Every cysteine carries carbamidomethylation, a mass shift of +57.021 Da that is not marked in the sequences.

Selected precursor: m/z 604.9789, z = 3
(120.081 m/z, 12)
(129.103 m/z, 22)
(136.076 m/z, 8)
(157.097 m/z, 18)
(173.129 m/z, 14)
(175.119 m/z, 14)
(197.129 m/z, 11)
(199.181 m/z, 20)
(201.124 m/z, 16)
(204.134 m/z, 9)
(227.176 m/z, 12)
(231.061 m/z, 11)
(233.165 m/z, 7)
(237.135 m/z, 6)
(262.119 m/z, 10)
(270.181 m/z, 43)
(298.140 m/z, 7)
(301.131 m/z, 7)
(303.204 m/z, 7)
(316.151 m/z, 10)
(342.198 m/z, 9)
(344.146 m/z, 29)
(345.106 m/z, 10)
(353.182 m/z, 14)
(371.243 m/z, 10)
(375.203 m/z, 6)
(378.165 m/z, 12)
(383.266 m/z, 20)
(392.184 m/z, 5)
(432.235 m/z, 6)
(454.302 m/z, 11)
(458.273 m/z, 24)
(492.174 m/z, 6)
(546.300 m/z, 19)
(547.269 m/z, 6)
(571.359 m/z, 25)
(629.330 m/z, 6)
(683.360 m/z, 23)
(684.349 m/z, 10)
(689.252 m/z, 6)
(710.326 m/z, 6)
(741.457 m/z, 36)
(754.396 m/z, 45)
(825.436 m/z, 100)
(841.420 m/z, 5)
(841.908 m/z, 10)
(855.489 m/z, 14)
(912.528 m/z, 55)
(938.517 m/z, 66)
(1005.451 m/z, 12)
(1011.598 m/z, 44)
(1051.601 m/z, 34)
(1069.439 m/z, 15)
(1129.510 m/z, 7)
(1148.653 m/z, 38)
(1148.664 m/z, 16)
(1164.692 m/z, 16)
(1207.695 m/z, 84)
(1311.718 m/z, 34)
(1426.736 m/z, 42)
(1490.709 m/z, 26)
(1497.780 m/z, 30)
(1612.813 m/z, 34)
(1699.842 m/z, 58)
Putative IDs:
- LSDAN(deam)YHVNNLLSPVR (probable)
Modified residues: deamidation on N5 | Elemental formula: C79H125N23O26 | Calculated monoisotopic mass: 1811.9166 Da | Precursor error: -1.0 ppm | Matched intensity: 36% | Order not fixed by the main ion series: N9-L11, P14-V15
Interpreted peaks:
m/z 1699.842: y15
m/z 912.528: y8
m/z 1011.598: y9
m/z 1426.736: y12
m/z 1148.653: y10
m/z 1612.813: y14
m/z 1311.718: y11
m/z 1497.780: y13
m/z 571.359: y5
m/z 458.273: y4
m/z 201.124: b2
m/z 173.129: a2
m/z 175.119: y1
m/z 316.151: b3
m/z 371.243: y3
m/z 841.908: y15-17(2+)
m/z 136.076: Y immonium
m/z 298.140: b3-18
m/z 841.420: y15-18(2+)

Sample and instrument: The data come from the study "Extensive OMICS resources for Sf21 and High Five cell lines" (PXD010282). Species in the dataset: Spodoptera frugiperda and Trichoplusia ni. The sample: strain: High Five; material: cells; extract: tryptic peptides, high pH reversed-phase prefractionated; method: MaxQuant Andromeda peak list, HCD FTMS. Peptides were generated by digestion with trypsin. Fragments with a clear isotope pattern were recalculated as singly charged ions.